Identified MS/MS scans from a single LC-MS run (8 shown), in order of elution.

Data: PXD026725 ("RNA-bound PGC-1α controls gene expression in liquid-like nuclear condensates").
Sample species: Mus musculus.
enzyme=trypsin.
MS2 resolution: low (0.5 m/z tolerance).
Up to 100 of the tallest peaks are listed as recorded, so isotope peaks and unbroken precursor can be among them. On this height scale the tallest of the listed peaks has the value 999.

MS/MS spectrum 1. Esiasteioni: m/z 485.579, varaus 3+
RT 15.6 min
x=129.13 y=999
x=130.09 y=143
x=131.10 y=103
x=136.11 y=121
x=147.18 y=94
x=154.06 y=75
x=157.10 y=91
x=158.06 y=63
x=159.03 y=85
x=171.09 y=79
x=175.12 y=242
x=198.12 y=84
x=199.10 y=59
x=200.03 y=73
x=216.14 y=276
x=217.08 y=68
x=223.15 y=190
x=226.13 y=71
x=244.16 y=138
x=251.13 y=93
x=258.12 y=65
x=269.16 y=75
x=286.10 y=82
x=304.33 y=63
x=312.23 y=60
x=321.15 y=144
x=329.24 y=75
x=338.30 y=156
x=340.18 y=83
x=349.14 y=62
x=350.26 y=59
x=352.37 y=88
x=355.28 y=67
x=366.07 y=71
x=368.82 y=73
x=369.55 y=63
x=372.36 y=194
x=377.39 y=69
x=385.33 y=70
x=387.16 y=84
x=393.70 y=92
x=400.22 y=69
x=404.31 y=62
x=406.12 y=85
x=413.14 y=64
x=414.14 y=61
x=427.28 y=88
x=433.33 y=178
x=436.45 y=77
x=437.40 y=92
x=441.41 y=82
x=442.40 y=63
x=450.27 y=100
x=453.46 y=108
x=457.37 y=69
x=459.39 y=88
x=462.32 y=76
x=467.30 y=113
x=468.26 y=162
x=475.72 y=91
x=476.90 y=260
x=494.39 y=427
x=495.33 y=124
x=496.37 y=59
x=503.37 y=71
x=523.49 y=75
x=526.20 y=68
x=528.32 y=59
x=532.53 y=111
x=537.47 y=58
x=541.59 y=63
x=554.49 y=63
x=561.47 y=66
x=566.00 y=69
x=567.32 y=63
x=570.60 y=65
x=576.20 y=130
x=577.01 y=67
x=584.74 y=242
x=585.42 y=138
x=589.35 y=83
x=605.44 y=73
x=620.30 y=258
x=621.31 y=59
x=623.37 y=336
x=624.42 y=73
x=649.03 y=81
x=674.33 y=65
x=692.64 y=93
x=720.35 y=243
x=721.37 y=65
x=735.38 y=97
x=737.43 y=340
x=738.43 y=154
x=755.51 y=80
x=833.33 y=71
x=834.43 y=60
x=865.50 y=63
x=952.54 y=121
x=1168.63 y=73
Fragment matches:
mz,ion
494.39,y4
737.43,y6
623.37,y5
476.90,y8^2
720.35,y6-NH3
584.74,y10^2
175.12,y1
433.33,y7^2
338.30,y2
738.43,y6 isotope
495.33,y4 isotope
952.54,y8
136.11,Imm-Y
692.64,y12^2
437.40,y3
159.03,b2
649.03,y11^2
624.42,y5 isotope
1168.63,y10
605.44,y5-H2O
503.37,b5
721.37,y6-NH3 isotope
865.50,y7
Candidate: ASKSESKNEGVYR
How sure: high
Also possible: nothing close

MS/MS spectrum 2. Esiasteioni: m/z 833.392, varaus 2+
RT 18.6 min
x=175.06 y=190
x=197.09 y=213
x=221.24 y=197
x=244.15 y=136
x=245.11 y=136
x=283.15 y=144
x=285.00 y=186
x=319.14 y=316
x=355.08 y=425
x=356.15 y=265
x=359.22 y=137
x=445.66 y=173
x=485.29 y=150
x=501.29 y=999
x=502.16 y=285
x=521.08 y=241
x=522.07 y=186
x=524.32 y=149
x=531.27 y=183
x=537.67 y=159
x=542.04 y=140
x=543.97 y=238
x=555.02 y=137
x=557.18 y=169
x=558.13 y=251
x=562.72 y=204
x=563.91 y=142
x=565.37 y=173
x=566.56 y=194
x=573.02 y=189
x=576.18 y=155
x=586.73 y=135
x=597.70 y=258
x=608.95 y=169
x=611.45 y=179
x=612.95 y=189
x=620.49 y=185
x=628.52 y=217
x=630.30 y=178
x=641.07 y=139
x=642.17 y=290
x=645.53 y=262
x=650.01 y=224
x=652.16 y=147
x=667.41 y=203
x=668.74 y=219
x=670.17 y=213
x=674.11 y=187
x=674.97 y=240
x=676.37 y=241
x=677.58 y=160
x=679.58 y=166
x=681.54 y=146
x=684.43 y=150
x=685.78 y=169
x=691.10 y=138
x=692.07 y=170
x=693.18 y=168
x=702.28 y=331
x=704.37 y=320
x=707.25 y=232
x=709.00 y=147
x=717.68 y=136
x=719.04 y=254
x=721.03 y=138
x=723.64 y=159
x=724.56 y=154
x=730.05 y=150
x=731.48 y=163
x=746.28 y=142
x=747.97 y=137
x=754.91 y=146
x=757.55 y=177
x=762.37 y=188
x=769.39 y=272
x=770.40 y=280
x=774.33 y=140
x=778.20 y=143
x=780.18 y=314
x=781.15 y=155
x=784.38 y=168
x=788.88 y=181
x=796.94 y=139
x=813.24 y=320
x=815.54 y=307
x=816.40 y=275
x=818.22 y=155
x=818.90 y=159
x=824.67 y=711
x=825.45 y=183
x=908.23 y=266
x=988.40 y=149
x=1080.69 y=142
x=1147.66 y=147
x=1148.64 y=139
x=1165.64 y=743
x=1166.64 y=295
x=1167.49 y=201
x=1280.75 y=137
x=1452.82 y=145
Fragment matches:
mz,ion
501.29,b5
1165.64,y12
824.67,precursor-H2O^2
319.14,y3
780.18,y8
1166.64,y12 isotope
502.16,b5 isotope
908.23,y9
558.13,b6
676.37,y14^2 or y7-NH3
197.09,b2-NH3
175.06,y1
781.15,y8 isotope
1452.82,y15
245.11,y2-NH3
244.15,y2-H2O
Candidate: GRTADGSLQSASSEGSR
How sure: high
Also possible: nothing close

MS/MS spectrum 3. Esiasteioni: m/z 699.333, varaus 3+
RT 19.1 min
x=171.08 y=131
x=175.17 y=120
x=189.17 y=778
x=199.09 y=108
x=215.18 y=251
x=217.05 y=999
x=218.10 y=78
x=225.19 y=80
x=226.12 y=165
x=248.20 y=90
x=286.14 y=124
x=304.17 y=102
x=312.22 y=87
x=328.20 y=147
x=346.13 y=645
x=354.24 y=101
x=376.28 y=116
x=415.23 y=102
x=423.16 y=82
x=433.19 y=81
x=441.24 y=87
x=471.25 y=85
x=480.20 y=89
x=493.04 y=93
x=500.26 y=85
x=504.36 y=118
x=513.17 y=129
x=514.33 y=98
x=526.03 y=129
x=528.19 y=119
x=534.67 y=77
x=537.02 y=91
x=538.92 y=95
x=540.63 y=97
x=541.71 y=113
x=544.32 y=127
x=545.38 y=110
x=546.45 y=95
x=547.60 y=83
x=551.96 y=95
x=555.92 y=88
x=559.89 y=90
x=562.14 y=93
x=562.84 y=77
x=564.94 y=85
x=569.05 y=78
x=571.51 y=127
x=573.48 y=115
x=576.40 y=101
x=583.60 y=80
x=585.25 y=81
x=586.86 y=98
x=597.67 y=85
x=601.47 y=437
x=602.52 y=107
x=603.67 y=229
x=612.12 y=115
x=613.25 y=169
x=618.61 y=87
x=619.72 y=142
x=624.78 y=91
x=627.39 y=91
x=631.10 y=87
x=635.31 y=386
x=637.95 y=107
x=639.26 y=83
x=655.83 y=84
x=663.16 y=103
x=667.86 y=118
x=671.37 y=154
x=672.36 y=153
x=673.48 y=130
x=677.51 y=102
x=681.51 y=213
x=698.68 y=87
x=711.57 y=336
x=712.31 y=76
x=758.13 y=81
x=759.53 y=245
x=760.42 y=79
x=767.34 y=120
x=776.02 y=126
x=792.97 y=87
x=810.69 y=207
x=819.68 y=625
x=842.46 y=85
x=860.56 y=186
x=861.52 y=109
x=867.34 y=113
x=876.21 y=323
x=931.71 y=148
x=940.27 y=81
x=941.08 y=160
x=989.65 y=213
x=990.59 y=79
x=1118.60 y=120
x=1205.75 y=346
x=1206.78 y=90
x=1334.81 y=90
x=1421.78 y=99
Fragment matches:
mz,ion
217.05,b2
189.17,a2
346.13,b3
819.68,y15^2
601.47,y5
1205.75,y11
711.57,y13^2
876.21,y16^2
759.53,y7
603.67,y11^2
989.65,y9
860.56,y8
328.20,b3-H2O
776.02,y14^2
1118.60,y10
667.86,y12^2
504.36,y4
376.28,y3
861.52,y8 isotope
199.09,b2-H2O
602.52,y5 isotope
1421.78,y13
248.20,y2
1206.78,y11 isotope
1334.81,y12
559.89,y10^2
441.24,b4-H2O
990.59,y9 isotope
760.42,y7 isotope
Candidate: SEEISESESEETSAPKKTK
How sure: high
Also possible: nothing close

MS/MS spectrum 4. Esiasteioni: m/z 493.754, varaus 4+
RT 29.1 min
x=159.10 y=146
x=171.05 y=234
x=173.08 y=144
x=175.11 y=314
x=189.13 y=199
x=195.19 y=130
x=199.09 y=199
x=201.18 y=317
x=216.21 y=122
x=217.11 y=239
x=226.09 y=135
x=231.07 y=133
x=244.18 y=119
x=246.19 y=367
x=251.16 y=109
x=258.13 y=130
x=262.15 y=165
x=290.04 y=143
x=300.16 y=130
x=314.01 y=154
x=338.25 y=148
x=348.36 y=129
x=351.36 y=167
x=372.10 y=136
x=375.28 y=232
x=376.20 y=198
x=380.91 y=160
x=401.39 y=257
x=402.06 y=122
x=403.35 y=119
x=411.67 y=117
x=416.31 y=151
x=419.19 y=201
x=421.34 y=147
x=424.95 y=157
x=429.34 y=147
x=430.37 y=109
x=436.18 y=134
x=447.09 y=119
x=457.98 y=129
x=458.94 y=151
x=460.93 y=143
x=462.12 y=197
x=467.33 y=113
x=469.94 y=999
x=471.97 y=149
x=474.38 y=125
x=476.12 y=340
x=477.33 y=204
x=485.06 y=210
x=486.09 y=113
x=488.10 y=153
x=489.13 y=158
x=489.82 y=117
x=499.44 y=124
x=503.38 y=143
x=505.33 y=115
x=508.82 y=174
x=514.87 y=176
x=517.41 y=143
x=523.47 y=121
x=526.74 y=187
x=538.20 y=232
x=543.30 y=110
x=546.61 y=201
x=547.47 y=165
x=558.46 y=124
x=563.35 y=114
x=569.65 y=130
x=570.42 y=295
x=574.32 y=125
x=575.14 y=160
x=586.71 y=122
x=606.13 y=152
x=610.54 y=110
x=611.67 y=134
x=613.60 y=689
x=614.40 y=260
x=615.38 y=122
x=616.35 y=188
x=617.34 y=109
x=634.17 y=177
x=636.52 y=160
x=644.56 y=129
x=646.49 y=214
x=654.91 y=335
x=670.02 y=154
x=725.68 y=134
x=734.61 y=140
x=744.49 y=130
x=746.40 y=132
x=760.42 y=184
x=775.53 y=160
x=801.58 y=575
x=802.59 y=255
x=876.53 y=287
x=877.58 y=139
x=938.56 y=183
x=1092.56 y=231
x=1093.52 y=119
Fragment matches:
mz,ion
469.94,y8^2
613.60,y11^2
801.58,y7
246.19,y2
175.11,y1
802.59,y7 isotope
375.28,y3
616.35,y5
938.56,y8
634.17,b5
670.02,y12^2 or b12-H2O^2
503.38,y4
734.61,y13^2
744.49,y6
216.21,b2
505.33,b4
Candidate: SKC[Carbamidomethyl]EELSSLHGQLKEAR
How sure: high
Also possible: nothing close

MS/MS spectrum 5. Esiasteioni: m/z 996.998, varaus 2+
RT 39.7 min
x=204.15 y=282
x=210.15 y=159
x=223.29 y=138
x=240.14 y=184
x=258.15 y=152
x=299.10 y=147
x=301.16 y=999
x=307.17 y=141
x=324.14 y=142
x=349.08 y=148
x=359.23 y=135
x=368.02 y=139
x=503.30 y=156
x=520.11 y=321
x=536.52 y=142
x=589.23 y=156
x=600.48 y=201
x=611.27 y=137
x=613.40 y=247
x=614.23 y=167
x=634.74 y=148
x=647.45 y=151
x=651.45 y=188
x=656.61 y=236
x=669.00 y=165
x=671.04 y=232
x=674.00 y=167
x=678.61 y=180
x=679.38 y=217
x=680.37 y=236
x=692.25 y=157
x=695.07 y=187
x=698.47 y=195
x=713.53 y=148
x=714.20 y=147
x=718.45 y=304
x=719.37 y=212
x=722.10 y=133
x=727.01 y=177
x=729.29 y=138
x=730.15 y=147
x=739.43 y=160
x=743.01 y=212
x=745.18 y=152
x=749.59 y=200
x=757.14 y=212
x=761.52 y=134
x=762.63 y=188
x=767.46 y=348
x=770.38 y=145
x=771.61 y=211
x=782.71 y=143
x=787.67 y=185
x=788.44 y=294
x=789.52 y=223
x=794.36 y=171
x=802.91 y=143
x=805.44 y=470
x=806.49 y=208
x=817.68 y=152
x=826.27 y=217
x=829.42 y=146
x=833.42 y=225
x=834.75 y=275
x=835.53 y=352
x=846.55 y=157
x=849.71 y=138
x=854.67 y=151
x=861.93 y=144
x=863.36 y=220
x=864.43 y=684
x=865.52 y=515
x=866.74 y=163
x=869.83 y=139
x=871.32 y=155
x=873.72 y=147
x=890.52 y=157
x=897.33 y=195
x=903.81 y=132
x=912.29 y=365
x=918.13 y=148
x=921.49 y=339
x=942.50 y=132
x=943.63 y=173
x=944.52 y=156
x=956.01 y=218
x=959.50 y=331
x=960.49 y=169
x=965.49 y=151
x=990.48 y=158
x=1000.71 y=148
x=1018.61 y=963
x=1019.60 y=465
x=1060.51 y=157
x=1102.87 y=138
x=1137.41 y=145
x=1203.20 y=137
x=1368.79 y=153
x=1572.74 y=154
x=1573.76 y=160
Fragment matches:
mz,ion
301.16,y3
1018.61,y12
864.43,y10
1019.60,y12 isotope
912.29,y21^2
767.46,y9
921.49,y11
959.50,y22-H2O^2
204.15,y2
613.40,y7
833.42,a10
240.14,a3
307.17,b4-H2O
Candidate: GLPGPPGNNGNPGPPGPSGAPGK
How sure: fairly high
Also possible: nothing close

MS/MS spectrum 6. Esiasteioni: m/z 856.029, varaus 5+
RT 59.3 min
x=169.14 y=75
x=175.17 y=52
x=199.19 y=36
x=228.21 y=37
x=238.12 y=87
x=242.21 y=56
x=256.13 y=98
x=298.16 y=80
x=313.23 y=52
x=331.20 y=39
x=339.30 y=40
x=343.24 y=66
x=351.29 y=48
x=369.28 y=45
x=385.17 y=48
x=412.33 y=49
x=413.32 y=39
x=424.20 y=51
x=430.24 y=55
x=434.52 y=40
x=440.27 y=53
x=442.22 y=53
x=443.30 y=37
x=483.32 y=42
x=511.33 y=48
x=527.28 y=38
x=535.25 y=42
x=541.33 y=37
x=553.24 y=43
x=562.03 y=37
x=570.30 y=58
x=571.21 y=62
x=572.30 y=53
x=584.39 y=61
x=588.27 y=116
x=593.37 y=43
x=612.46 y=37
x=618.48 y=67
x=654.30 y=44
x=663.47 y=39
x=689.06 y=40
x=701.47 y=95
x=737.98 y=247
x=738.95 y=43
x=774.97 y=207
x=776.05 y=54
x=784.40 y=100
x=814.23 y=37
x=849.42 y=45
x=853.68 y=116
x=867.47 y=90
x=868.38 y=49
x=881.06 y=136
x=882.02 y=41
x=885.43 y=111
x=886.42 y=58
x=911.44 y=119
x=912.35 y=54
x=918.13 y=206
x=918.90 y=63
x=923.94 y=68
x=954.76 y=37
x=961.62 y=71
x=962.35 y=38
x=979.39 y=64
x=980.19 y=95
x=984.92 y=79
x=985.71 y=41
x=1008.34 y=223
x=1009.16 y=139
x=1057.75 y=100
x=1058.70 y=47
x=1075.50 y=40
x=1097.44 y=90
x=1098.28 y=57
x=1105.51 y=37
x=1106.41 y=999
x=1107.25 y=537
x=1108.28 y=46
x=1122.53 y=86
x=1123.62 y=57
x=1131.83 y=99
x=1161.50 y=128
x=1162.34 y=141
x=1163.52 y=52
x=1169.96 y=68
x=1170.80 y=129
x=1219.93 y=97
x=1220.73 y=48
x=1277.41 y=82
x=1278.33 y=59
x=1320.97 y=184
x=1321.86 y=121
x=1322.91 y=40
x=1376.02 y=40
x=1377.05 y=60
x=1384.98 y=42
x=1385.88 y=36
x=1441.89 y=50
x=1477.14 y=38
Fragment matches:
mz,ion
1106.41,y19^2
1008.34,y17^2
1320.97,y23^2
881.06,y23^3
588.27,b6
853.68,y14^2
885.43,b9
1057.75,y18^2
784.40,b8
1131.83,b23^2
1219.93,y21^2 or b25-H2O^2
701.47,y6
867.47,b9-H2O
1122.53,b12-H2O or b23-H2O^2
1277.41,y22^2 or b26-H2O^2
298.16,b3-NH3
570.30,b6-H2O
886.42,b9 isotope
442.22,b5-NH3
175.17,y1
369.28,y3-H2O
Candidate: QDAGSEPVTPASLAALQSDVQPVGHDYVEEVRNDEGKVIR
How sure: high
Also possible: nothing close

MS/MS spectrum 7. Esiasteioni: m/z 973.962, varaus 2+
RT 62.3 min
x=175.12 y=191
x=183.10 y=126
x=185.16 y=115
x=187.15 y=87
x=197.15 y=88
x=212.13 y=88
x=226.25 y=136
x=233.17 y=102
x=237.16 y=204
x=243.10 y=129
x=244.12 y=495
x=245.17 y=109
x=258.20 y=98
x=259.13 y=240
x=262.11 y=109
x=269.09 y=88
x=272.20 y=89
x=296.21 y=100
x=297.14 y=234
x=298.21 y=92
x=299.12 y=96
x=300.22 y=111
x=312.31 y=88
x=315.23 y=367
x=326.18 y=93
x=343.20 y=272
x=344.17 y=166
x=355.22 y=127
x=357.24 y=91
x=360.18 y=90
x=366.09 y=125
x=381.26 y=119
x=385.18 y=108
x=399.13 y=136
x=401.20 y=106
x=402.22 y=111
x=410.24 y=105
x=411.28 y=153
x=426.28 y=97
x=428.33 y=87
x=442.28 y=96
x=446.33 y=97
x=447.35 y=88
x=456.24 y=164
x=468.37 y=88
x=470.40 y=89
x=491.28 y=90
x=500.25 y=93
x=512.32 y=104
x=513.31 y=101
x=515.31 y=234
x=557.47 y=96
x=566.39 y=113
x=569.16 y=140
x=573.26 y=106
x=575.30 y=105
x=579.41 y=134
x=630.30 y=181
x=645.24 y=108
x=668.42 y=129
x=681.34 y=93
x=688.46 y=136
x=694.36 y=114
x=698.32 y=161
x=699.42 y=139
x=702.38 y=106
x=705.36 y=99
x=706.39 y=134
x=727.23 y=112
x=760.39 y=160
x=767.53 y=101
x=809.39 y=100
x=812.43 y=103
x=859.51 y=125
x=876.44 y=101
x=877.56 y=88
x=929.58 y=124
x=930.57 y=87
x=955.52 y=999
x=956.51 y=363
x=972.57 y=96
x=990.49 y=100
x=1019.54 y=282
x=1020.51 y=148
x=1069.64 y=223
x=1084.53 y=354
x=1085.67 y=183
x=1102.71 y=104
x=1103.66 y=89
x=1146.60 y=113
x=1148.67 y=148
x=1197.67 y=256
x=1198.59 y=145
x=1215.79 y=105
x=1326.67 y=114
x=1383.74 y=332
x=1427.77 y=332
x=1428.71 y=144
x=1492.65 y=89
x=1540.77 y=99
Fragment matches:
mz,ion
244.12,b3
315.23,a4
1019.54,y8
343.20,b4
175.12,y1
456.24,b5
1148.67,y9
1020.51,y8 isotope
579.41,y4
668.42,b7-H2O
694.36,y5
809.39,y6
557.47,b6
491.28,y3-NH3
428.33,a5
Candidate: AGDVITELEPIDDAWM[Oxidation]R
How sure: fairly high
Also possible: nothing close

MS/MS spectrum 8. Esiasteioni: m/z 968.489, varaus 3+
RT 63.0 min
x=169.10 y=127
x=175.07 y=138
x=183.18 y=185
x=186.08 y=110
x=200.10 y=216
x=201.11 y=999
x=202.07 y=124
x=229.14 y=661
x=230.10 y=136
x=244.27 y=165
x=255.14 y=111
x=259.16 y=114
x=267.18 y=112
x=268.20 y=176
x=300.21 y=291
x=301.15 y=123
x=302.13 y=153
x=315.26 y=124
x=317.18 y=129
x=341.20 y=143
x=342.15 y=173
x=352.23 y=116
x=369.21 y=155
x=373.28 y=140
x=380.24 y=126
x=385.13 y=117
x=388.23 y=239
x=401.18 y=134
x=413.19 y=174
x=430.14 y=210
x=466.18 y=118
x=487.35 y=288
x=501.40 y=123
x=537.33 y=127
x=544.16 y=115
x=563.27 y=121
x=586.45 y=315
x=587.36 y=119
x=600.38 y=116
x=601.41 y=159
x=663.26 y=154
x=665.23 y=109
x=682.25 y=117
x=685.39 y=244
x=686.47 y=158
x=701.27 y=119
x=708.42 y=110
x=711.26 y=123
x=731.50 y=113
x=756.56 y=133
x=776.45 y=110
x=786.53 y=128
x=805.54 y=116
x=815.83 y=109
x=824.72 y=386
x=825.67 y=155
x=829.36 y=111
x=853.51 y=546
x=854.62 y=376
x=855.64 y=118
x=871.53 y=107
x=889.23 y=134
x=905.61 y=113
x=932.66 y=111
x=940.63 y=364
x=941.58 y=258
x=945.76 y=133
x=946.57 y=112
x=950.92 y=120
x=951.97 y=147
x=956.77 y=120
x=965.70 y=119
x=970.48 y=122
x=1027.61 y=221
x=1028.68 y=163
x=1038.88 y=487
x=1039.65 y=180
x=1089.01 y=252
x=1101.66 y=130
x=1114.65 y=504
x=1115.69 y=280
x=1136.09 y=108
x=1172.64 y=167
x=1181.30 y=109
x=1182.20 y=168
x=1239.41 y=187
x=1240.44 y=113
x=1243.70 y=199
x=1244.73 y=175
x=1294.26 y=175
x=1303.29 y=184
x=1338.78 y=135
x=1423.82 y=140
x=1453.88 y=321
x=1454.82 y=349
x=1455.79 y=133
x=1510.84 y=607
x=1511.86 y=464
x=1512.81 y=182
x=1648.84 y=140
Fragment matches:
mz,ion
201.11,a2
229.14,b2
1510.84,y16
853.51,y9
1114.65,y12
1038.88,y20^2
1511.86,y16 isotope
824.72,y17^2
854.62,y9 isotope
940.63,y10
1454.82,y15 isotope
1453.88,y15
586.45,y6
300.21,b3
487.35,y5
1115.69,y12 isotope
941.58,y10 isotope
685.39,y7
388.23,y4
1027.61,y11
1243.70,y13
1244.73,y13 isotope
244.27,y5^2
1028.68,y11 isotope
175.07,y1
889.23,y18^2
945.76,y19^2
756.56,y8
317.18,y3
587.36,y6 isotope
1181.30,y23^2
Candidate: DLAQDDAVWLEHGPLESSSPAVVVAAAR
How sure: high
Also possible: nothing close